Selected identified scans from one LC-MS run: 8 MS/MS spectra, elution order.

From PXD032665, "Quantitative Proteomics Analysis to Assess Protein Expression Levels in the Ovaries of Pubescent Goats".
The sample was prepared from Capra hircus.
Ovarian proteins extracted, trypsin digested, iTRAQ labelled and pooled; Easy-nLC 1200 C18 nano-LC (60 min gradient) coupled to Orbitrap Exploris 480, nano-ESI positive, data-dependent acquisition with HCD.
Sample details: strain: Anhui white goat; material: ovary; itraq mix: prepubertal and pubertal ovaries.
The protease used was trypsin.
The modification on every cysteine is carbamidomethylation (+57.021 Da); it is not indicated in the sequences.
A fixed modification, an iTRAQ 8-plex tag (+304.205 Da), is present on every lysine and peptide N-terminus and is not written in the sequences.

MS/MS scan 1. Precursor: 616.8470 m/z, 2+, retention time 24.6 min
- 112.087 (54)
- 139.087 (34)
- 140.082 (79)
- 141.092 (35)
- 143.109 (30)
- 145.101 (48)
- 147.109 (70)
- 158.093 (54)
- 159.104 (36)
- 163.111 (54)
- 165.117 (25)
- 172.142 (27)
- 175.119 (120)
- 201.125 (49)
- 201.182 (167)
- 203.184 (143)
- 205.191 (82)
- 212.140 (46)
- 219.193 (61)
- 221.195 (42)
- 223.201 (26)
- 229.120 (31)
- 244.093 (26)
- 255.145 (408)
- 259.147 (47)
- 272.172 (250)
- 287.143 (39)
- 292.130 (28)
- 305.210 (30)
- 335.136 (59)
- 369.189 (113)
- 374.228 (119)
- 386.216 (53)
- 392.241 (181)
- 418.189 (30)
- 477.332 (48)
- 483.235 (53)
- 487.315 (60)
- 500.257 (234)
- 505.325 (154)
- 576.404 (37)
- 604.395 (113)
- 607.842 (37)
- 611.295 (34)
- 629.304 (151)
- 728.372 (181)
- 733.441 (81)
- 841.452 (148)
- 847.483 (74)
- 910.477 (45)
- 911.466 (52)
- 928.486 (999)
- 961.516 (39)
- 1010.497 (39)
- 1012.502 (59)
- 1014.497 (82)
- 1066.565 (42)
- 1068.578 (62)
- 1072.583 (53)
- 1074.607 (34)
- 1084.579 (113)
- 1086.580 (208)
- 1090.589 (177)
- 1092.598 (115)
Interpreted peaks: 175.12: y(1) +R; 272.17: y(2) +P; 386.22: y(3) +N; 500.26: y(4) +N; 629.30: y(5) +E; 728.37: y(6) +V; 841.45: y(7) +L; 392.24: b(1) +S; 505.33: b(2) +L; 604.40: b(3) +V; 733.44: b(4) +E; 847.48: b(5) +N; 961.52: b(6) +N; 158.09: y(1)-NH3; 255.15: y(2)-NH3; 369.19: y(3)-NH3; 483.24: y(4)-NH3; 611.30: y(5)-H2O; 487.32: b(2)-H2O; 477.33: a(2); 576.40: a(3); 607.84: prec-H2O^2+; 201.13: VE-CO internal; 229.12: VE internal; 244.09: EN internal; 112.09: Imm-R-NH3; 305.21: cleaved tag
Call: SLVENNPR (almost certain, 99%)
Theoretical neutral mass: 1231.6828 Da | Share of listed intensity explained: 45% | Backbone bonds with an ion: 7 of 7 | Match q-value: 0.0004

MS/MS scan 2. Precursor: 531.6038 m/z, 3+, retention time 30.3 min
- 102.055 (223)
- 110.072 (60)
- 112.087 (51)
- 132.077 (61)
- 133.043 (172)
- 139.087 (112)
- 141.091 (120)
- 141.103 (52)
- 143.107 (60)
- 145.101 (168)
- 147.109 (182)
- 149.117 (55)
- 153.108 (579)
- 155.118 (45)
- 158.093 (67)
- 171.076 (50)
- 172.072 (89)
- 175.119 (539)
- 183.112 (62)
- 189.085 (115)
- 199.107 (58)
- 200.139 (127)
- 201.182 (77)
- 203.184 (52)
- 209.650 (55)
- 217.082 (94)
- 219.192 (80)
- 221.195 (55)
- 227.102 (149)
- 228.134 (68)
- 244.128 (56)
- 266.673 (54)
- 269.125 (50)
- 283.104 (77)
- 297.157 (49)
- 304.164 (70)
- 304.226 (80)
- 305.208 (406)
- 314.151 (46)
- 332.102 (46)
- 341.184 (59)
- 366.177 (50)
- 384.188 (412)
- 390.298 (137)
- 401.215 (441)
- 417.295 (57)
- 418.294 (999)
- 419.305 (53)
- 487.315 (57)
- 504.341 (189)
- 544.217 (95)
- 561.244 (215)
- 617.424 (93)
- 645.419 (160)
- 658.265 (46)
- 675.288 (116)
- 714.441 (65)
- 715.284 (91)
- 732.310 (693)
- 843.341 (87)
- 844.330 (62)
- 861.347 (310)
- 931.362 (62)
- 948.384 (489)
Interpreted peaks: 175.12: y(1) +R; 304.16: y(2) +E; 401.22: y(3) +P; 561.24: y(4) +C; 675.29: y(5) +N; 732.31: y(6) +G; 861.35: y(7) +E; 948.38: y(8) +S; 418.29: b(1) +I; 645.42: b(3) +NI; 158.09: y(1)-NH3; 384.19: y(3)-NH3; 544.22: y(4)-NH3; 658.27: y(5)-NH3; 715.28: y(6)-NH3; 843.34: y(7)-H2O; 844.33: y(7)-NH3; 931.36: y(8)-NH3; 714.44: b(4)-H2O; 390.30: a(1); 504.34: a(2); 617.42: a(3); 172.07: GN internal; 189.09: SE-CO internal; 199.11: PE-CO internal; 200.14: NI-CO internal; 217.08: SE internal; 227.10: PE internal; 228.13: NI internal; 332.10: GNC internal; 102.06: Imm-E; 112.09: Imm-R-NH3; 133.04: Imm-C(cam)
Call: INISEGNCPER (almost certain, 99%)
Theoretical neutral mass: 1591.7931 Da | Share of listed intensity explained: 69% | Backbone bonds with an ion: 9 of 10 | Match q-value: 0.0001

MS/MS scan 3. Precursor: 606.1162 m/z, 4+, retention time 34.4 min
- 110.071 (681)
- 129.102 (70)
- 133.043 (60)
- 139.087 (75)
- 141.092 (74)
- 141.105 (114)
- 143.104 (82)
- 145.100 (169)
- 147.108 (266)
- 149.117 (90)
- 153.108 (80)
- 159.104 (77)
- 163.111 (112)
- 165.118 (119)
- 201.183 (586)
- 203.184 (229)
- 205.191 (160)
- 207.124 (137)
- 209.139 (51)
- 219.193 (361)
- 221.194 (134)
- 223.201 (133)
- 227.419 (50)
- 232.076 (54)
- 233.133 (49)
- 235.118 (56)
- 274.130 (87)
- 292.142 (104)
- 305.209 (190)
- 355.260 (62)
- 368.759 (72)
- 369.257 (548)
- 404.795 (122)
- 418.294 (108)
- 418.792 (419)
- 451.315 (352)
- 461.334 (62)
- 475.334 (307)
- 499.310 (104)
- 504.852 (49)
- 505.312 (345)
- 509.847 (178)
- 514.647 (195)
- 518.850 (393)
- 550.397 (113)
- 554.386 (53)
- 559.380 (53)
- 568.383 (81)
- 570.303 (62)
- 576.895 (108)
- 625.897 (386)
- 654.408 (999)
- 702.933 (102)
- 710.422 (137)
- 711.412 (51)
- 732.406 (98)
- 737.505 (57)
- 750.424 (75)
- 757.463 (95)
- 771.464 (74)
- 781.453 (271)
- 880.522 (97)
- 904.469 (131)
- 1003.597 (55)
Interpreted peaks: 451.32: y(1) +K; 710.42: y(3) +CV; 781.45: y(4) +A; 880.52: y(5) +V; 737.51: b(1) +K; 369.26: b(1)^2+; 418.79: b(2)^2+ +V; 475.33: b(3)^2+ +L; 518.85: b(4)^2+ +S; 568.38: b(5)^2+ +V; 625.90: b(6)^2+ +D; 654.41: b(7)^2+ +G; 702.93: b(8)^2+ +P; 771.46: b(9)^2+ +H; 514.65: b(9)^3+; 509.85: b(4)-H2O^2+; 559.38: b(5)-H2O^2+; 207.12: PH-CO internal; 232.08: AC internal; 235.12: PH internal; 110.07: Imm-H; 133.04: Imm-C(cam); 305.21: cleaved tag
Call: KVLSVDGPHVACVK (almost certain, 99%)
Theoretical neutral mass: 2420.4342 Da | Share of listed intensity explained: 54% | Backbone bonds with an ion: 12 of 13 | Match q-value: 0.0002

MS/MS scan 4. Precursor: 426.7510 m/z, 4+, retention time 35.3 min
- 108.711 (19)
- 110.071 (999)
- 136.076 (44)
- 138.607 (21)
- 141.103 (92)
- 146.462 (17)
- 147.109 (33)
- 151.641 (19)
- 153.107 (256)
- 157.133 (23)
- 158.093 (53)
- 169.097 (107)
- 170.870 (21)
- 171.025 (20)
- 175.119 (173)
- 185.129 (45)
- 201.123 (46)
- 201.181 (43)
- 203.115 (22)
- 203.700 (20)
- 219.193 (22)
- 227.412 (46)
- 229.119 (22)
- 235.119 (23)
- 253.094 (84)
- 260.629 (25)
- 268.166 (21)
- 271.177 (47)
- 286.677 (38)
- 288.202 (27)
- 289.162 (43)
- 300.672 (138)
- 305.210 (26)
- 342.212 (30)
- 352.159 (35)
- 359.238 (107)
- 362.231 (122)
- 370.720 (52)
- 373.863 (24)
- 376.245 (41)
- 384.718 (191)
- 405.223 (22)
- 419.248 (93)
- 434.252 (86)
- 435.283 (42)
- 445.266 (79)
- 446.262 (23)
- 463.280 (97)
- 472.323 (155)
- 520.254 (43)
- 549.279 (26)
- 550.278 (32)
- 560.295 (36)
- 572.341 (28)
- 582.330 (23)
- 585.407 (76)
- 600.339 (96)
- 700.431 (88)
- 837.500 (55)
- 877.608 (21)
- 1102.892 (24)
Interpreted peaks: 175.12: y(1) +R; 288.20: y(2) +L; 359.24: y(3) +A; 472.32: y(4) +L; 585.41: y(5) +I; 700.43: y(6) +D; 837.50: y(7) +H; 419.25: y(7)^2+; 362.23: b(1) +G; 463.28: b(2) +T; 600.34: b(3) +H; 300.67: b(3)^2+; 384.72: b(5)^2+ +PA; 434.25: b(6)^2+ +V; 560.30: b(8)^2+ +HD; 373.86: b(8)^3+; 158.09: y(1)-NH3; 271.18: y(2)-NH3; 342.21: y(3)-NH3; 445.27: b(2)-H2O; 582.33: b(3)-H2O; 435.28: a(2); 572.34: a(3); 141.10: PA-CO internal; 157.13: LA-CO internal; 169.10: PA internal; 185.13: LA internal; 201.12: DI-CO internal; 229.12: DI internal; 235.12: HP internal; 253.09: HD internal; 268.17: PAV internal; 352.16: VHD internal; 405.22: HPAV internal; 110.07: Imm-H; 305.21: cleaved tag
Call: GTHPAVHDILALR (almost certain, 99%)
Theoretical neutral mass: 1702.9785 Da | Share of listed intensity explained: 78% | Backbone bonds with an ion: 11 of 12 | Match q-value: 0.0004 | Source protein: LETM1 domain containing 1 (LETMD1, A0A8C2NEM9)

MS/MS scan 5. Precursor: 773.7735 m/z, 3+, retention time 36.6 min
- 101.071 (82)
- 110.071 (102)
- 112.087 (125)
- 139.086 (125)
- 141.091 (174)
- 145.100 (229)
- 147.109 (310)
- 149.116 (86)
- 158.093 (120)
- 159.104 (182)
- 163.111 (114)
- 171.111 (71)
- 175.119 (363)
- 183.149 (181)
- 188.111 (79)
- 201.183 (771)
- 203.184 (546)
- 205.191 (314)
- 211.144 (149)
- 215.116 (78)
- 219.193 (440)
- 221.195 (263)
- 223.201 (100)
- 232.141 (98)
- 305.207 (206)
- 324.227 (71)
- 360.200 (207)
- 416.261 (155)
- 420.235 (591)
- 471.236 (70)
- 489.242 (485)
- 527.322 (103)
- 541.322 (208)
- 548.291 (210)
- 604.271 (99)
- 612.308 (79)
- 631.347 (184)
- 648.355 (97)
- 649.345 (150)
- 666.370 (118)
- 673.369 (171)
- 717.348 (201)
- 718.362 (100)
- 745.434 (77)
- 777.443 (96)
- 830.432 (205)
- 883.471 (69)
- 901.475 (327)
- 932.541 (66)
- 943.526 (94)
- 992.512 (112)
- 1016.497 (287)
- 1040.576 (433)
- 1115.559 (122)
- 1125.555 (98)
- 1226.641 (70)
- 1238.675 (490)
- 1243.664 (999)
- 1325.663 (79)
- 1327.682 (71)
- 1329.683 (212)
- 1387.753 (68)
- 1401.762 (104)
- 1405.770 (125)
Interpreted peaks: 175.12: y(1) +R; 232.14: y(2) +G; 360.20: y(3) +Q; 489.24: y(4) +E; 604.27: y(5) +D; 717.35: y(6) +L; 830.43: y(7) +I; 943.53: y(8) +L; 1040.58: y(9) +P; 1238.68: y(11) +PT; 420.24: b(1) +D; 548.29: b(2) +Q; 649.35: b(3) +T; 541.32: b(4)^2+ +K; 745.43: b(8)^2+; 158.09: y(1)-NH3; 215.12: y(2)-NH3; 471.24: y(4)-H2O; 631.35: b(3)-H2O; 324.23: PLI internal; 101.07: Imm-Q; 112.09: Imm-R-NH3
Call: DQTKPTPLILDEQGR (almost certain, 99%)
Theoretical neutral mass: 2318.3055 Da | Share of listed intensity explained: 36% | Backbone bonds with an ion: 13 of 14 | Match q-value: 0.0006 | Source protein: U4/U6 small nuclear ribonucleoprotein Prp3 (PRPF3, A0A8C2N6A3)

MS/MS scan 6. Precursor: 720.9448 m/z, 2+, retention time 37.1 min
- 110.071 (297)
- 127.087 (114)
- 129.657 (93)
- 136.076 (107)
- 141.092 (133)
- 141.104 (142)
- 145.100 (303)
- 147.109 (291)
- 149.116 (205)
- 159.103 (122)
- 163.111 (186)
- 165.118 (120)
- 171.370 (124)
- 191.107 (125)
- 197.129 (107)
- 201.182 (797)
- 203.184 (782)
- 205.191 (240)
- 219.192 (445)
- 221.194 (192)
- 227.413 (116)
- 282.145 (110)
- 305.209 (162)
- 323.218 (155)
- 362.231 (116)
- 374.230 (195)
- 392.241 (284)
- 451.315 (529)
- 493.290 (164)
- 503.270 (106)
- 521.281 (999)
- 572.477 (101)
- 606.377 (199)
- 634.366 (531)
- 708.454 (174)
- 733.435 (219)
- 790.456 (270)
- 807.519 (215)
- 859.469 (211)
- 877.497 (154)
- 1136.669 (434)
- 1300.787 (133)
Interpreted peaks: 451.32: y(1) +K; 708.45: y(4) +GSI; 807.52: y(5) +V; 392.24: b(1) +S; 521.28: b(2) +E; 634.37: b(3) +I; 733.44: b(4) +V; 790.46: b(5) +G; 503.27: b(2)-H2O; 859.47: b(6)-H2O; 493.29: a(2); 606.38: a(3); 305.21: cleaved tag
Call: SEIVGSIK (almost certain, 99%)
Theoretical neutral mass: 1439.8809 Da | Share of listed intensity explained: 39% | Backbone bonds with an ion: 6 of 7 | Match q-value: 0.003

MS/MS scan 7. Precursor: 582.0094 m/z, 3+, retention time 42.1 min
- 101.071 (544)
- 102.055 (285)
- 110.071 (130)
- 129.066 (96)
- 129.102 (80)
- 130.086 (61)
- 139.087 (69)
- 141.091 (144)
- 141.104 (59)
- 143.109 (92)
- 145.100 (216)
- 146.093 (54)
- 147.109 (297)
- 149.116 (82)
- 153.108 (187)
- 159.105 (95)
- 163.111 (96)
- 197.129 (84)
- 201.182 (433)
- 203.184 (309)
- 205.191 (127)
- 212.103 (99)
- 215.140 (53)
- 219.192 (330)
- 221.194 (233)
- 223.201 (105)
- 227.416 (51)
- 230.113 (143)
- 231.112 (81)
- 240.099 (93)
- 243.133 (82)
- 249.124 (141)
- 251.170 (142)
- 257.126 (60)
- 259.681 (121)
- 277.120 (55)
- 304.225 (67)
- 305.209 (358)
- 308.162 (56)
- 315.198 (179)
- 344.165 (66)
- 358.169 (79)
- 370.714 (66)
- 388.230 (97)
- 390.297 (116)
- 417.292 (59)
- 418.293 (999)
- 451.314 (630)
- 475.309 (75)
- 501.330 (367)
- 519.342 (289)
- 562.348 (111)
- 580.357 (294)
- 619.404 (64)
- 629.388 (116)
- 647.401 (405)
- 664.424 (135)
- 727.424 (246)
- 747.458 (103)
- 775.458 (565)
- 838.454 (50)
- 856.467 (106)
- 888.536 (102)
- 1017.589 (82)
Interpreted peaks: 451.31: y(1) +K; 580.36: y(2) +E; 727.42: y(3) +F; 856.47: y(4) +E; 418.29: b(1) +L; 519.34: b(2) +T; 647.40: b(3) +Q; 775.46: b(4) +Q; 888.54: b(5) +L; 1017.59: b(6) +E; 562.35: y(2)-H2O; 838.45: y(4)-H2O; 501.33: b(2)-H2O; 629.39: b(3)-H2O; 390.30: a(1); 619.40: a(3); 747.46: a(4); 212.10: TQ-H2O internal; 230.11: TQ internal; 243.13: LE internal; 358.17: TQQ internal; 101.07: Imm-Q; 102.06: Imm-E; 305.21: cleaved tag
Call: LTQQLEFEK (almost certain, 99%)
Theoretical neutral mass: 1743.0028 Da | Share of listed intensity explained: 56% | Backbone bonds with an ion: 8 of 8 | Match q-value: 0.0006

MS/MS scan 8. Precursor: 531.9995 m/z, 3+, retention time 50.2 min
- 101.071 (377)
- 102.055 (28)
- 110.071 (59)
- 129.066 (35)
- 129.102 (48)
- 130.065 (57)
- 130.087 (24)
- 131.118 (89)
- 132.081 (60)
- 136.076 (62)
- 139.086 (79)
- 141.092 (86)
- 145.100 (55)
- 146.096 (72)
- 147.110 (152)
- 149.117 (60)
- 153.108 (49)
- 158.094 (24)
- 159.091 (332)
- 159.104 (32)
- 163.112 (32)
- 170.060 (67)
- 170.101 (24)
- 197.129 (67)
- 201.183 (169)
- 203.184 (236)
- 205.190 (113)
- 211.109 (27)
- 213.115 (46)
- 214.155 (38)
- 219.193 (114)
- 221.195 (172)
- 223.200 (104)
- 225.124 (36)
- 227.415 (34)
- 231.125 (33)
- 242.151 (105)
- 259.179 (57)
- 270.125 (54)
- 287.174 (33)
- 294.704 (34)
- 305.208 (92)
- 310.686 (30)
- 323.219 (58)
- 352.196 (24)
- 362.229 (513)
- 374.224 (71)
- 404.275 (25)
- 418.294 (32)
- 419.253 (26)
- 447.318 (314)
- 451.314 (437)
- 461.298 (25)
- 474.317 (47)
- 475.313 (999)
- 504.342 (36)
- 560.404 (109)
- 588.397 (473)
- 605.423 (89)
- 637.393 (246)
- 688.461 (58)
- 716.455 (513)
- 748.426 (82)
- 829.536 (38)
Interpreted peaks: 451.31: y(1) +K; 637.39: y(2) +W; 362.23: b(1) +G; 475.31: b(2) +L; 588.40: b(3) +L; 716.46: b(4) +Q; 829.54: b(5) +L; 310.69: y(2)-NH3^2+; 748.43: y(3)-NH3; 447.32: a(2); 560.40: a(3); 688.46: a(4); 101.07: Imm-Q; 159.09: Imm-W; 305.21: cleaved tag
Call: GLLQLQWK (almost certain, 99%)
Theoretical neutral mass: 1592.9864 Da | Share of listed intensity explained: 60% | Backbone bonds with an ion: 7 of 7 | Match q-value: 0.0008 | Source protein: Mitochondrial import receptor subunit TOM70 (TOMM70, A0A452F632)